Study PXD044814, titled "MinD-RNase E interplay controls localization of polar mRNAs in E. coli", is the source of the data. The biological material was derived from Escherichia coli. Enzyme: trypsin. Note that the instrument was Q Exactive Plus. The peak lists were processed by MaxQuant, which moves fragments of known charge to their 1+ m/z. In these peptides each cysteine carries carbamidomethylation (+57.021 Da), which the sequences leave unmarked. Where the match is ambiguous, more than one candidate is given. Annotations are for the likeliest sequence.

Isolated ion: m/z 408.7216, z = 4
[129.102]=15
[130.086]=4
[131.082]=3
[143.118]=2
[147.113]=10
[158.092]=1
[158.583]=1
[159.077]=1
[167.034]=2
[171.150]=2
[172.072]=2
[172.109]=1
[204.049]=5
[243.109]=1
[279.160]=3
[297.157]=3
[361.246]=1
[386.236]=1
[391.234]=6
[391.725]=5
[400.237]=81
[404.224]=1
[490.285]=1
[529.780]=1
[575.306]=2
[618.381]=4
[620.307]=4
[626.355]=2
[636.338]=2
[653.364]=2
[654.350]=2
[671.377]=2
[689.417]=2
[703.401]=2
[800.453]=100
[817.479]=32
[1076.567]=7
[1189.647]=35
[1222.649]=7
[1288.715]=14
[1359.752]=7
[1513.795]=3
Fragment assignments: 1076.567 y9 | 1189.647 y10 | 1288.715 y11 | 1359.752 y12 | 159.077 b2 | 158.092 y1-17 | 529.780 y9-18^2 | 671.377 y12-18^2 | 1513.795 y14-17 | 131.082 a2 | 243.109 internal GNA
Leading candidate: TGNAVILRGGKETCR (fairly high, 90%)
Chemical formula: C66H118N24O22S | Monoisotopic mass: 1630.8573 Da | Matched intensity: 20% | Organism: Escherichia coli | Observed mass: 1630.857 Da | Stretches of unproven order: T1-G2, L7-R15